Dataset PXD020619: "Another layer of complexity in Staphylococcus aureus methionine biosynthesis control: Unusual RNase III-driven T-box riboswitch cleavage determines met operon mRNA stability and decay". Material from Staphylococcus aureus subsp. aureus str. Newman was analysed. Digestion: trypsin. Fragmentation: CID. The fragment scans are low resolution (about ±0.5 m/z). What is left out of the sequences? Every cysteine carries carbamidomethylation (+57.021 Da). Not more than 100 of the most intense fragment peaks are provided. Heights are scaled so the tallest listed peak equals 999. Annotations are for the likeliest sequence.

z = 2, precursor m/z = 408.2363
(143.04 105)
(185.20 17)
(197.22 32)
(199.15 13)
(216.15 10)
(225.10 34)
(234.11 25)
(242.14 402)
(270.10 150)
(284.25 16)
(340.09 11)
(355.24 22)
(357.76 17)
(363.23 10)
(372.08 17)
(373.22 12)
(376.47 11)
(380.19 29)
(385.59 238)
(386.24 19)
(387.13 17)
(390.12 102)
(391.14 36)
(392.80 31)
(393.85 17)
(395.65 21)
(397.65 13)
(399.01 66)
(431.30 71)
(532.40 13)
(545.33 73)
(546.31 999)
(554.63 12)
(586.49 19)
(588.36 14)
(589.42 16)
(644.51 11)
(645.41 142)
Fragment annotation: 385.59 [y3 +EAR(+10)]; 645.41 [y5 +LF]; 431.30 [b4]; 143.04 [a2]
Leading candidate: LGLFEAR(+10)
Match confidence: probable
Modified residues: a heavy SILAC label on R7
Molecular formula: C31[13C]6H60N6[15N]4O10
Share of listed intensity explained: 19%
Bonds covered: 2 of 6
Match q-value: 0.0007
Organism: Staphylococcus aureus
Residues whose order the peaks leave open: L1-G2, L3-F4, E5-R7